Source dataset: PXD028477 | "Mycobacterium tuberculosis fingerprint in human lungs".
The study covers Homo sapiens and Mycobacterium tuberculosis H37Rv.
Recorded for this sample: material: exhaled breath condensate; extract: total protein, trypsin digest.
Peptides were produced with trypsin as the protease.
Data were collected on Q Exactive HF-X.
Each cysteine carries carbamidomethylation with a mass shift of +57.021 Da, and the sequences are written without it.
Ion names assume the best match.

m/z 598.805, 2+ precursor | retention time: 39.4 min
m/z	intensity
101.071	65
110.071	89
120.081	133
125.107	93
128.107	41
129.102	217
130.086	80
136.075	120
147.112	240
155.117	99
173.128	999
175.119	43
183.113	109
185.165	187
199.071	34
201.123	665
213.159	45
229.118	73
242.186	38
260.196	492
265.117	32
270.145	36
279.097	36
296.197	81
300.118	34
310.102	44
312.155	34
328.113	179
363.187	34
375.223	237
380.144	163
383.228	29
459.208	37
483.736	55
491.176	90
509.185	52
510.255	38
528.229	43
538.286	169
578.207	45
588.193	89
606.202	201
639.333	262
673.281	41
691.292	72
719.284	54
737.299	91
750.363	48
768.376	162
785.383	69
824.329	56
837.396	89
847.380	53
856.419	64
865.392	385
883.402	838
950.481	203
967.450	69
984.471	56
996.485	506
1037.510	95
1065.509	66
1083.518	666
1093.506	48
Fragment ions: y1 147.11, y2 260.20, y3 375.22, y4 538.29, y5 639.33, y6 768.38, y7 883.40, y8 996.49, y9 1083.52, b2 201.12, y1-H2O 129.10, y1-NH3 130.09, y2-H2O 242.19, y6-H2O 750.36, y7-H2O 865.39, y9-H2O 1065.51, b2-H2O 183.11, b3-H2O 296.20, a2 173.13, int(IS[+27.9949]) 229.12, int(TY) 265.12, int(YD) 279.10, int(TYD) 380.14, int(IS[+27.9949]ET) 459.21, int(S[+27.9949]ETY) 509.19, immonium Y 136.08
Peptide matches:
  LSIS[+27.9949]ETYDLK - probable, 90%
PTMs: formylation on S4; Formula: C53H85N11O20; Intensity explained: 70%; Backbone bonds with an ion: 9 of 9; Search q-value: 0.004; Source protein: Alpha-1-antiproteinase (SERPINA1, P34955); Location: 313-322; Species: Bos taurus; Measured neutral mass: 1195.595 Da